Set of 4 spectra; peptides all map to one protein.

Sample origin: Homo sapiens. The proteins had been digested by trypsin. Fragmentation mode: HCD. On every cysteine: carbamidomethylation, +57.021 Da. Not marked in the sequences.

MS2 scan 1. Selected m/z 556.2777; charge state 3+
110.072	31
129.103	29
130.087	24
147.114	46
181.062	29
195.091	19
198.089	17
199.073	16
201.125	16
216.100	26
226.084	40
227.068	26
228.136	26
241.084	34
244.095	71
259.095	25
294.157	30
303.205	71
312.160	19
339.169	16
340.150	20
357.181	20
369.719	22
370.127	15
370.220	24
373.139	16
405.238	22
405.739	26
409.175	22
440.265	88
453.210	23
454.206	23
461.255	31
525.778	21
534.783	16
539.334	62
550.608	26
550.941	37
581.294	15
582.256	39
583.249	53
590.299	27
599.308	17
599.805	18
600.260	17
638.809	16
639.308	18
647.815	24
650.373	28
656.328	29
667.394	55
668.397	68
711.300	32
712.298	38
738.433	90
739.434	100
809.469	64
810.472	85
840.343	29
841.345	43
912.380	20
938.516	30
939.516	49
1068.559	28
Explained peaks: {"y7": 738.433, "y4": 440.265, "y3": 303.205, "b2": 244.095, "y8": 809.469, "y5": 539.334, "y6": 667.394, "y1": 147.114, "b2-18": 226.084, "b5-18": 582.256, "internal EE-18": 241.084, "b6-18": 711.300, "imm(H)": 110.072, "y9": 938.516, "internal VHG": 294.157, "b7-18": 840.343, "y1-18": 129.103, "y6-17": 650.373, "b2-17": 227.068, "a2": 216.100, "internal LN": 228.136, "internal EE": 259.095, "y1-17": 130.087, "b4-18": 453.210, "y7^2": 369.719, "y8^2": 405.238, "b3-17": 340.150, "b3": 357.181, "internal HG": 195.091, "internal NEE": 373.139, "b3-18": 339.169}
Top hit: QDLNEEEAAQVHGVK 99%

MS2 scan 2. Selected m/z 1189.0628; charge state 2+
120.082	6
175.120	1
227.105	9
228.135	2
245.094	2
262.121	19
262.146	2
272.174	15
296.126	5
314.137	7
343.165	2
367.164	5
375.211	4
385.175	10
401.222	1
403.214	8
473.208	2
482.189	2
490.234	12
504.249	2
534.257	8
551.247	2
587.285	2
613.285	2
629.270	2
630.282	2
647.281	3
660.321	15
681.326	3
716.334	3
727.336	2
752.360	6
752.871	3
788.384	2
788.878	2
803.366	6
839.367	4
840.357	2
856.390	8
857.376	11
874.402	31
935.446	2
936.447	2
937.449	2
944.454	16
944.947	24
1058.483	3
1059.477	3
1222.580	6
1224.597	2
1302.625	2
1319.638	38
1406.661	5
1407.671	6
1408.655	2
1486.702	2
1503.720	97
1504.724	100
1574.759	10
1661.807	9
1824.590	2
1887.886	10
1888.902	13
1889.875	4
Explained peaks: {"y13 M+1": 1504.724, "y13": 1503.720, "y11": 1319.638, "b8": 874.402, "b2": 262.121, "y17^2": 944.454, "y11^2": 660.321, "y2": 272.174, "y17 M+1": 1888.902, "b4": 490.234, "b8-17": 857.376, "y14": 1574.759, "y17": 1887.886, "internal PESA": 385.175, "internal PE": 227.105, "b8-18": 856.390, "y3": 403.214, "y4": 534.257, "internal PES": 314.137, "imm(F)": 120.082, "y10": 1222.580, "y13^2": 752.360, "b7": 803.366, "y12 M+1": 1407.671, "internal PES-18": 296.126, "y12": 1406.661, "b10 M+1": 1059.477, "b6": 716.334, "y5": 681.326, "b10": 1058.483, "b4-17": 473.208, "y13-17": 1486.702, "internal NL": 228.135, "b5": 587.285, "y7": 937.449, "b2-17": 245.094, "internal NLD": 343.165, "y17-18^2": 935.446, "y1": 175.120}
Top hit: FNLDPESAPSPPSTQQFMMPR 99%

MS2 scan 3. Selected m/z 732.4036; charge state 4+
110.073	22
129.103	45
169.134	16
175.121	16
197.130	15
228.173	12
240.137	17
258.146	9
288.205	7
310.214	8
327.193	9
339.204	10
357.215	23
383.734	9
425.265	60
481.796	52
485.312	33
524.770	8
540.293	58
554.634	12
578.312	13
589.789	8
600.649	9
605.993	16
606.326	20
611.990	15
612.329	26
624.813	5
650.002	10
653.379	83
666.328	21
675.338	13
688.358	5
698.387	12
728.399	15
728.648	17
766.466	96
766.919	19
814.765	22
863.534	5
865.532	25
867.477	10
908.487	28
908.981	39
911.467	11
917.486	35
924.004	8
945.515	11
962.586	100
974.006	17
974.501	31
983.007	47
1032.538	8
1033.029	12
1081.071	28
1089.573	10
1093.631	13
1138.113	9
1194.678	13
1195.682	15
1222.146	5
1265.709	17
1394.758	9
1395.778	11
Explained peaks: {"y8": 962.586, "y6": 766.466, "y5": 653.379, "y3": 425.265, "y4": 540.293, "y8^2": 481.796, "b18^2": 983.007, "b17-17^2": 908.981, "b17^2": 917.486, "b4": 485.312, "b18-17^2": 974.501, "b17-18^2": 908.487, "b20^2": 1081.071, "b17^3 M+1": 612.329, "y7": 865.532, "b3": 357.215, "y22^3": 814.765, "imm(H)": 110.073, "b14^2": 766.919, "y11": 1265.709, "b18-18^2": 974.006, "b2-18": 240.137, "internal PV-28": 169.134, "y1": 175.121, "b17^3": 611.990, "internal PV": 197.130, "y10 M+1": 1195.682, "y9": 1093.631, "y10": 1194.678, "b16^3": 578.312, "b13^2": 698.387, "b15^3": 554.634, "internal VK": 228.173, "b13": 1395.778, "b3-18": 339.204, "b2": 258.146, "y12": 1394.758, "y6^2": 383.734, "y5^2": 327.193, "internal PVL": 310.214, "y18^2": 1032.538, "y2": 288.205, "b8": 863.534}
Top hit: KEVKPPALSMSNLHEATMPVLLDHLR 99%

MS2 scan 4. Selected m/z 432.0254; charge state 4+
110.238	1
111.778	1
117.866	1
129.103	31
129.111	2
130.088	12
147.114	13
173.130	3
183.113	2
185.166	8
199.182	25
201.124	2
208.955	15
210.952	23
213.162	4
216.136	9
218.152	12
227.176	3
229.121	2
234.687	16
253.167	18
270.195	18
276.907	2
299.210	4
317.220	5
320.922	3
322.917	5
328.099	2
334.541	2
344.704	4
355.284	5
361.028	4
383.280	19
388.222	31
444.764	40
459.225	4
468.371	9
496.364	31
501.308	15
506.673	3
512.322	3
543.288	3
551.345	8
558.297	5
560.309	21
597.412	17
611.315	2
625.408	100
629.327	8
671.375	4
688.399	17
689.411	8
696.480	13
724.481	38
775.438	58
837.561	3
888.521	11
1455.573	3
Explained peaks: {"b5": 625.408, "y7": 775.438, "y8^2": 444.764, "b6": 724.481, "b4": 496.364, "y1-18": 129.103, "y7^2": 388.222, "internal LL-28": 199.182, "y5": 560.309, "b3": 383.280, "b2-17": 253.167, "b2": 270.195, "a5": 597.412, "y6": 688.399, "y9^2": 501.308, "y1": 147.114, "a6": 696.480, "y2": 218.152, "y1-17": 130.088, "y8": 888.521, "a4": 468.371, "internal SK": 216.136, "internal VL-28": 185.166, "a3": 355.284, "y3": 317.220, "internal VL": 213.162, "y3-18": 299.210, "y6^2": 344.704, "internal SKQD": 459.225, "y6-17": 671.375, "b7": 837.561, "internal RLLE": 512.322, "internal LL": 227.176, "internal EV": 229.121, "y2-17": 201.124, "y9^3": 334.541}
Top hit: LRLLEVLISKQDVAK 99%

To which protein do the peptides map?
Protein FAM13C (FAM13C, Q8NE31).

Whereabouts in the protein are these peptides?
QDLNEEEAAQVHGVK (165-179), FNLDPESAPSPPSTQQFMMPR (250-270), KEVKPPALSMSNLHEATMPVLLDHLR (494-519), LRLLEVLISKQDVAK (569-583).

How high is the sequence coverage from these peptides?
The coverage comes to 77 of 585 residues, or 13%.